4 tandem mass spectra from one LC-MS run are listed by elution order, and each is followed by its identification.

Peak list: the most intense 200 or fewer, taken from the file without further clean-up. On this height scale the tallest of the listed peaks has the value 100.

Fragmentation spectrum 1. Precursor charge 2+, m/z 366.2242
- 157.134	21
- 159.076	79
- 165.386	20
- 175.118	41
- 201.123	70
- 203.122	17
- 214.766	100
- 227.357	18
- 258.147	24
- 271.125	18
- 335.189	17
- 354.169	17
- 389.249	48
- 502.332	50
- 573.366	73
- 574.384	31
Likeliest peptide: SAALLTR, probability 98%
Theoretical neutral mass: 730.4337 Da; Bonds covered: 4 of 6; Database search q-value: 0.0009; From protein: Small ribosomal subunit protein uS2 (rpsB, P9WH39)
Fragment assignments: y1 (175.118) | y3 (389.249) | y4 (502.332) | y5 (573.366) | b2 (159.076)

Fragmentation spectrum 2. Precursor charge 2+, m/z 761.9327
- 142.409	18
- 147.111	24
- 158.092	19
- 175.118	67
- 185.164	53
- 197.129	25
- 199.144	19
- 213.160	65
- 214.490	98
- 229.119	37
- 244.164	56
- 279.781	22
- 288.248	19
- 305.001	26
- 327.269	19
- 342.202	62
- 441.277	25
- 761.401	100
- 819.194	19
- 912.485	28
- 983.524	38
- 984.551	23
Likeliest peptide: IVEVVAGGAAANAGVPK, probability 90%
Theoretical neutral mass: 1521.8515 Da; Bonds covered: 7 of 16; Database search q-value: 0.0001; From protein: Serine protease PepD (pepD, O53896)
Fragment assignments: y1 (147.111) | y2 (244.164) | y11 (912.485) | y12 (983.524) | b2 (213.160) | b3 (342.202) | b4 (441.277) | a2 (185.164) | int VP (197.129) | int VV (199.144) | int VE (229.119)

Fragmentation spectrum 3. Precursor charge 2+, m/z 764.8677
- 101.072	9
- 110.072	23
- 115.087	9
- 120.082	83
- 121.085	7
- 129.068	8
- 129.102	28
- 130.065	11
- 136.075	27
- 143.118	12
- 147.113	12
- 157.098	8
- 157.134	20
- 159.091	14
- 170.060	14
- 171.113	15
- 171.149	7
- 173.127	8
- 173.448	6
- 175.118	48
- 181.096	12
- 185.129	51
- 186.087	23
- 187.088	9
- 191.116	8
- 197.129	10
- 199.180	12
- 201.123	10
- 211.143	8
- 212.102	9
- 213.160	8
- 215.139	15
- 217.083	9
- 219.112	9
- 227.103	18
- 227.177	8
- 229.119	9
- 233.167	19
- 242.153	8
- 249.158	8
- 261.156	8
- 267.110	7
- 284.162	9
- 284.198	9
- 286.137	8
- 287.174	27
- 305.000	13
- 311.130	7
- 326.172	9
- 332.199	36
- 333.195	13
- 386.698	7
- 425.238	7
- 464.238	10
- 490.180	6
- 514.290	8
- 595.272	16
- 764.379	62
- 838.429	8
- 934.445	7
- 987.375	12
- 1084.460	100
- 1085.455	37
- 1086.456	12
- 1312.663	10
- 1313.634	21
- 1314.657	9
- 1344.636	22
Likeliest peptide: IAFLPNYDMSMAR, probability 90%
Theoretical neutral mass: 1527.7214 Da; Bonds covered: 5 of 12; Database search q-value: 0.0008; From protein: Glycogen phosphorylase (glgP, P9WMW1)
Fragment assignments: y1 (175.118) | y5 (595.272) | y9 (1084.460) | b2 (185.129) | b3 (332.199) | a2 (157.134) | Imm-F (120.082) | Imm-Y (136.075) | Imm-F iso1 (121.085) | y9 iso1 (1085.455) | y9 iso2 (1086.456)

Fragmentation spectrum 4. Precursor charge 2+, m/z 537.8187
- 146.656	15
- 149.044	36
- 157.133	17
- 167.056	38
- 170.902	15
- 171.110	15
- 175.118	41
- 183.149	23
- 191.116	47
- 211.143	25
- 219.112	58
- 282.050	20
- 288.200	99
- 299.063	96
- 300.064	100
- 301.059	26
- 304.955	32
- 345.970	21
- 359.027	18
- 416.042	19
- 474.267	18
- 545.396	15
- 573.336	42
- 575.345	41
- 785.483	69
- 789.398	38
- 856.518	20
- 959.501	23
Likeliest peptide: FAAPLLLSSR, probability 90%
Theoretical neutral mass: 1073.6233 Da; Bonds covered: 4 of 9; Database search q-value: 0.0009; From protein: Ribonuclease VapC27 (vapC27, P9WF83)
Fragment assignments: y1 (175.118) | y5 (575.345) | y7 (785.483) | y8 (856.518) | b2 (219.112) | a2 (191.116)

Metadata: Origin (species): Mycobacterium tuberculosis. Proteogenomic and multi-omics characterisation of Mycobacterium tuberculosis strain RUS_B0, a representative of the Beijing B0/W148 cluster, compared with reference strain H37Rv. Label-free proteomics of cultured cells was combined with genome and RNA-seq data to find expression differences, correct gene start sites and identify new genes; the H37Rv proteome came from a separate dataset. Recorded for this sample: material: cells; medium: Middlebrook 7H9 with OADC; extract: whole-cell lysate, in-gel trypsin digest. Digestion: trypsin. The spectra were recorded on Q Exactive.